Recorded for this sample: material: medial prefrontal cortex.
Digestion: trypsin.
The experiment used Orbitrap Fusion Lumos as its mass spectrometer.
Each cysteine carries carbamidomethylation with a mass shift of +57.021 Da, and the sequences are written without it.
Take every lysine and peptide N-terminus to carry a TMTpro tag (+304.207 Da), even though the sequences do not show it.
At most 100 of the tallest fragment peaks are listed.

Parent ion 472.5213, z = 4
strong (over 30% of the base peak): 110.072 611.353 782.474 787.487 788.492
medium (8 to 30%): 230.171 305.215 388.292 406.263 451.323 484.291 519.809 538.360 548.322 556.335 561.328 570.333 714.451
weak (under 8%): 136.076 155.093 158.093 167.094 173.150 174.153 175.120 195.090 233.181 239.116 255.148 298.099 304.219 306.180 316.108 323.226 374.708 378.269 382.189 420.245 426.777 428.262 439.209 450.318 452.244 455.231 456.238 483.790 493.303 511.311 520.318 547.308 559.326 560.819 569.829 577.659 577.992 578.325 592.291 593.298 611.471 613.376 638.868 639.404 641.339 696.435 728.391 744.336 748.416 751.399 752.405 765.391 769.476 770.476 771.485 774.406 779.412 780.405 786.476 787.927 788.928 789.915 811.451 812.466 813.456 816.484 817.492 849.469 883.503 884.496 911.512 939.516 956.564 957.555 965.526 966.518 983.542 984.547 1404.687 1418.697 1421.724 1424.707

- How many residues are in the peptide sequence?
  A total of 8 residues.

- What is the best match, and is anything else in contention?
  1) DKDATHCK (confidence 99%)

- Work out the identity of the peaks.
  451.32 -> y1+ | 611.35 -> y2+ | 306.18 -> y2++ | 748.42 -> y3+ | 374.71 -> y3++ | 849.47 -> y4+ | 420.25 -> b1+ | 426.78 -> b2++ | 484.29 -> b3++ | 519.81 -> b4++ | 570.33 -> b5++ | 638.87 -> b6++ | 452.24 -> y5-NH3++ | 561.33 -> b5-H2O++ | 110.07 -> imm H | 305.22 -> tag ion

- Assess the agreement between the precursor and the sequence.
  The m/z calculates to 472.5198, so the error is +3.1 ppm.

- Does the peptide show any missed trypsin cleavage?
  Missed after K2; count 1.